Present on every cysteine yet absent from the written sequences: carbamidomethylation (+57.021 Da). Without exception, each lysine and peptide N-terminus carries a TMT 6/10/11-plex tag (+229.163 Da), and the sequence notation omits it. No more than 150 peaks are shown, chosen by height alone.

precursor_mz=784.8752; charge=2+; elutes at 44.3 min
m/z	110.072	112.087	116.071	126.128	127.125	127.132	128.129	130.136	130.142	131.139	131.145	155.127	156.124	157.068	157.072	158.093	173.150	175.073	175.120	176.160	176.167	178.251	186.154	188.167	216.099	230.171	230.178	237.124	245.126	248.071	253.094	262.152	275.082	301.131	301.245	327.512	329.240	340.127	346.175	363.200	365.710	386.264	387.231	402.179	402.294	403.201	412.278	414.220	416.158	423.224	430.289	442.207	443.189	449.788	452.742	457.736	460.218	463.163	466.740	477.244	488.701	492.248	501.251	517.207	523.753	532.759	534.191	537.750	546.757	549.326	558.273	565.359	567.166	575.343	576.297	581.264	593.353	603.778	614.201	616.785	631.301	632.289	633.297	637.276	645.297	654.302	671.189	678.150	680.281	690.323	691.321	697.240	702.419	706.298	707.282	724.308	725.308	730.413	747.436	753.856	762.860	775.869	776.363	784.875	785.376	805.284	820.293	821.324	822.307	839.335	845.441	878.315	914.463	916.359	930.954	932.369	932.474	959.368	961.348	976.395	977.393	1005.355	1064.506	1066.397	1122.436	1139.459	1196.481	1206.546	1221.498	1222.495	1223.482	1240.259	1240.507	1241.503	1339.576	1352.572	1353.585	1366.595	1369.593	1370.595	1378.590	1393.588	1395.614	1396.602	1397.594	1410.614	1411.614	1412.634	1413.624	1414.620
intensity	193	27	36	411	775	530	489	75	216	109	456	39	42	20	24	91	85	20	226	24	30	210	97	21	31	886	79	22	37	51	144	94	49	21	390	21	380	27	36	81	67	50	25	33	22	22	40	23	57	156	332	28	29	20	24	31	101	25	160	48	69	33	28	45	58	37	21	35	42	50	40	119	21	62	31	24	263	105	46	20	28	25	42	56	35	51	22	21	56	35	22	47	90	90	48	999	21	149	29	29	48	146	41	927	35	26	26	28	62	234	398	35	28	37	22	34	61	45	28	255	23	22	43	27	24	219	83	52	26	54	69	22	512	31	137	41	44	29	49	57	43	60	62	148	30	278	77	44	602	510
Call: VTYHDSCNTSR
How sure: almost certain
Formula: C61[13C]4H102N19[15N]O23S
Intensity explained: 73%
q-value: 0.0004
Protein's organism: Desulfitobacterium hafniense
Annotation: 110.072 is immonium H, 112.087 is immonium R-NH3, 126.128 is tag reporter, 127.125 is tag reporter, 127.132 is tag reporter, 128.129 is tag reporter, 130.136 is tag reporter, 130.142 is tag reporter, 131.139 is tag reporter, 131.145 is tag reporter, 158.093 is y1-NH3+, 175.120 is y1+, 216.099 is int. NT, 230.171 is intact tag, 245.126 is y2-NH3+, 248.071 is int. SC, 253.094 is int. HD, 262.152 is y2+, 275.082 is int. CN, 301.131 is int. YH, 301.245 is a1+, 329.240 is b1+, 340.127 is int. HDS, 346.175 is y3-NH3+, 363.200 is y3+, 402.179 is int. TYH, 402.294 is a2+, 412.278 is b2-H2O+, 414.220 is b5-H2O++, 416.158 is int. YHD, 423.224 is b5++, 430.289 is b2+, 457.736 is b6-H2O++, 460.218 is y4-NH3+, 463.163 is int. SCNT, 466.740 is b6++, 477.244 is y4+, 488.701 is y8++, 517.207 is int. TYHD, 537.750 is b7-H2O++, 546.757 is b7++, 565.359 is a3+, 575.343 is b3-H2O+, 593.353 is b3+, 603.778 is b8++, 637.276 is y5+, 645.297 is b9-H2O++, 654.302 is b9++, 702.419 is a4+, 706.298 is y6-H2O+, 707.282 is y6-NH3+, 724.308 is y6+, 725.308 is y6+ 13C, 730.413 is b4+, 775.869 is precursor-H2O++, 784.875 is precursor++, 785.376 is precursor++ 13C, 821.324 is y7-H2O+, 822.307 is y7-NH3+, 839.335 is y7+, 845.441 is b5+, 914.463 is b6-H2O+, 932.474 is b6+, 959.368 is y8-NH3+, 976.395 is y8+, 977.393 is y8+ 13C, 1122.436 is y9-NH3+, 1139.459 is y9+, 1206.546 is b8+, 1222.495 is y10-H2O+, 1223.482 is y10-NH3+, 1240.507 is y10+, 1241.503 is y10+ 13C

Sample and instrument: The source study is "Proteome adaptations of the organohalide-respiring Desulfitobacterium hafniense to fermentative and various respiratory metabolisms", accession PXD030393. Taxonomy: Desulfitobacterium hafniense DCB-2. Experimental condition: strain: DCB-2; material: cells; extract: OFF-Gel peptide fraction; fraction: 09. Digest: trypsin. The fragmentation method was HCD, and the measurements were made on Orbitrap Fusion Lumos.